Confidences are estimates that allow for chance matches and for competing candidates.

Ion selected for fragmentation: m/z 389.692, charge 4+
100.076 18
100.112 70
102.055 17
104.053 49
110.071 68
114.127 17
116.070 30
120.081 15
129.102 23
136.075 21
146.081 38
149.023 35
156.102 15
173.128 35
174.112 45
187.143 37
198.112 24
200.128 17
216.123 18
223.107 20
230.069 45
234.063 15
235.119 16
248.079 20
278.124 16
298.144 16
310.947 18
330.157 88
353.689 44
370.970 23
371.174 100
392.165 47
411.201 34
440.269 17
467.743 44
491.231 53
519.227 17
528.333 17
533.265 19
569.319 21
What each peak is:
  440.269 y3 +HRK
  353.689 y5^2+ +HE
  411.201 y6^2+ +D
  467.743 y7^2+ +I
  533.265 y8^2+ +M
  278.124 b2 +(+43.01)-PH
  392.165 b3 +N
  491.231 b4 +V
  129.102 y1-H2O
  102.055 imm(E)
  104.053 imm(M)
  110.071 imm(H)
Plausible peptides:
* (+43.01)-PHNVMIDHEHRK: 0.99
Modified residues: carbamylation on the N-terminus; Calculated mass: 1554.7474 Da; Share of listed intensity explained: 34%; Bonds covered: 7 of 11; Neutral mass: 1554.739 Da; Residues the ladder does not order: P1-H2, H8-E9, H10-K12

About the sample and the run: The sample material stems from Homo sapiens. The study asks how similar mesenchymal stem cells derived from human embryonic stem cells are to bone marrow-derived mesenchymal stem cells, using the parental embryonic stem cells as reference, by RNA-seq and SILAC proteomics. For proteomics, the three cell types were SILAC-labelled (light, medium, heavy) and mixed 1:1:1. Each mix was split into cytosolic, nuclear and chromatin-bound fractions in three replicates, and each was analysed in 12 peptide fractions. Recorded for this sample: material: cultured cells; method: SILAC triplex (light, medium, heavy), Q Exactive HCD DDA; mixed cell types: embryonic stem cells, embryonic stem cell-derived MSC, bone marrow-derived MSC; extract: cytosolic protein fraction; fraction: 10. Proteolysis was carried out with trypsin. Dissociation method: HCD.